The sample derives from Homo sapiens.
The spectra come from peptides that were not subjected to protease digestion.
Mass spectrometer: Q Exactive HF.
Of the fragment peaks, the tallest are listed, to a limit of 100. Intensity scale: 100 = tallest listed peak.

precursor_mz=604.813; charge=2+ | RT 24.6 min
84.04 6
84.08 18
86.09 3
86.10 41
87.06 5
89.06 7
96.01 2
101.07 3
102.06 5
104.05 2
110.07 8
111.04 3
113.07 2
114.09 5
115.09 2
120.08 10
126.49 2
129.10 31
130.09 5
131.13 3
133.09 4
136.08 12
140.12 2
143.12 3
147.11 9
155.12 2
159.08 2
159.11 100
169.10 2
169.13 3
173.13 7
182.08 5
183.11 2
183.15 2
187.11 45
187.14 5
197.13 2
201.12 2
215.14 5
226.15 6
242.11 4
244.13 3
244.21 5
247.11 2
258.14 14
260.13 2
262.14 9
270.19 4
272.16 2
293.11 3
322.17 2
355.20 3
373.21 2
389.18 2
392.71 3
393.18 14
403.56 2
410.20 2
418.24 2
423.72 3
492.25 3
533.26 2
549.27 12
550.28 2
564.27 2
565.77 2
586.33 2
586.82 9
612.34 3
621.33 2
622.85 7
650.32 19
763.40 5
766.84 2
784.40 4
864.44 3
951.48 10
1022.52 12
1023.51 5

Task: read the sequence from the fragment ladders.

Given a precursor m/z of 604.813 and a charge of 2+, the neutral mass equals 1207.611 Da.

y ions in order from the C-terminus, measured from water plus a proton (19.018):
y1 147.11: +128.09 = K
y2 262.14: +115.03 = D
y3 393.18: +131.04 = M
y4 492.25: +99.07 = V
y5 549.27: +57.02 = G
y6 650.32: +101.05 = T
y7 763.40: +113.08 = L/I
y8 864.44: +101.04 = T
y9 951.48: +87.04 = S
y10 1022.52: +71.04 = A
From: last y ion; to: whole peptide (MH+); difference: 186.10 = a gap that may be W, or S + V (this step gives no order)

Take a proton (1.007) as the start and read the b series from the N-terminus:
b2 187.11: +186.10 = a gap that may be S + V (this step gives no order)
b3 258.14: +71.03 = A

Partial sequence: [186.10]ASTLTGVMDK. Mass does not tell L from I, so L stands for either.

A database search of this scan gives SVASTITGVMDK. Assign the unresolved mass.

- SV: calculated 186.100, observed 186.10
Total: 1207.612 Da calculated, 1207.611 Da from the precursor.

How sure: 99%
Peaks accounted for:
- immonium K-NH3, 84.08
- immonium L/I, 86.10
- immonium M, 104.05
- y1-H2O, 129.10
- y1-NH3, 130.09
- y1, 147.11
- int AS, 159.08
- a2, 159.11
- b2-H2O, 169.10
- b2, 187.11
- int TI-CO, 187.14
- int TI-H2O, 197.13
- int TI, 215.14
- y2-H2O, 244.13
- b3, 258.14
- y2, 262.14
- int ITG, 272.16
- int ASTI, 373.21
- int TGVM, 389.18
- y3, 393.18
- y8-H2O^2, 423.72
- y4, 492.25
- y5, 549.27
- y6, 650.32
- y7, 763.40
- y8, 864.44
- y9, 951.48
- y10, 1022.52